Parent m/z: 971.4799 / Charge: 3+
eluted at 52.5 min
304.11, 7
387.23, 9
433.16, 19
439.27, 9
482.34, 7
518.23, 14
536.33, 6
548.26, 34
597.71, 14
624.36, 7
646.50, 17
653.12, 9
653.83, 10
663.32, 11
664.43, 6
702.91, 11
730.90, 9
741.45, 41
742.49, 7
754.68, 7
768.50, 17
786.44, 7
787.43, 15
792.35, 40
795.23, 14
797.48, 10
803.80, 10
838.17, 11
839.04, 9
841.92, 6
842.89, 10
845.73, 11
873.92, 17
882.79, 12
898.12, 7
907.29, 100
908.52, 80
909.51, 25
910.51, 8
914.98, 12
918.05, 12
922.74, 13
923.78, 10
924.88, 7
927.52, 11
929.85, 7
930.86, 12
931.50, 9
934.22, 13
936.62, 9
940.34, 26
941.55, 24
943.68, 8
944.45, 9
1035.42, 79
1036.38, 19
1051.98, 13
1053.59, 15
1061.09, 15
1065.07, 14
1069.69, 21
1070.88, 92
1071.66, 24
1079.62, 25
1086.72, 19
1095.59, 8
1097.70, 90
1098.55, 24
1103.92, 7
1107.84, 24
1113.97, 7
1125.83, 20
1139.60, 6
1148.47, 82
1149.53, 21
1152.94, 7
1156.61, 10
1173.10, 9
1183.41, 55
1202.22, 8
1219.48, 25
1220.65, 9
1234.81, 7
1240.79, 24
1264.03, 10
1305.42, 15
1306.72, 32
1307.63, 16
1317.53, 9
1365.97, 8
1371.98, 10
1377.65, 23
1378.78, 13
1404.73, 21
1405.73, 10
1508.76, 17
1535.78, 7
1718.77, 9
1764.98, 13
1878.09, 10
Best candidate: AVSEVVRPASTPPIMASAIKDEDDEER
Confidence: confident, 99%
Elemental formula: C122H202N34O46S
Error: -1.9 ppm
Cleavages seen: 18 of 26
Precursor neutral mass: 2911.418 Da
Fragment annotation: 304.11 is y2; 433.16 is y3; 548.26 is y4; 663.32 is y5; 792.35 is y6; 907.29 is y7; 1035.42 is y8; 518.23 is y8 2+; 1148.47 is y9; 1219.48 is y10; 1306.72 is y11; 653.83 is y11 2+; 1377.65 is y12; 1508.76 is y13; 754.68 is y13 2+; 1718.77 is y15; 1086.72 is y20 2+; 1264.03 is y23 2+; 842.89 is y23 3+; 1371.98 is y25 2+; 914.98 is y25 3+; 387.23 is b4; 741.45 is b7; 1097.70 is b11; 646.50 is b13 2+; 1404.73 is b14; 702.91 is b14 2+; 1535.78 is b15; 768.50 is b15 2+; 1764.98 is b18; 1878.09 is b19; 1061.09 is b21 2+; 1125.83 is b22 2+; 1183.41 is b23 2+; 1240.79 is b24 2+; 1305.42 is b25 2+; 1079.62 is b11-H2O; 803.80 is b16 2+ or y22-H2O 3+; 664.43 is y5 13C; 742.49 is b7 13C; 1036.38 is y8 13C; 1098.55 is b11 13C; 1149.53 is y9 13C; 1220.65 is y10 13C; 1307.63 is y11 13C; 1378.78 is y12 13C; 1405.73 is b14 13C

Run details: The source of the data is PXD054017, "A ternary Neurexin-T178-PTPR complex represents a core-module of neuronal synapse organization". Species listed for the study: Mus musculus and Rattus norvegicus. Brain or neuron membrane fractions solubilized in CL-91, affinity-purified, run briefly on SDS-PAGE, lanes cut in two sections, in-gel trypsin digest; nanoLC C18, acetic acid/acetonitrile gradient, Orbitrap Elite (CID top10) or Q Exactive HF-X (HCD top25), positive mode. Conditions of this sample: material: brain membrane fraction; treatment: affinity purification with anti-NRX1A; method: Orbitrap Elite, CID top10. Digested with trypsin. Precursors were fragmented using CID. Fragment m/z values are accurate only to about 0.5.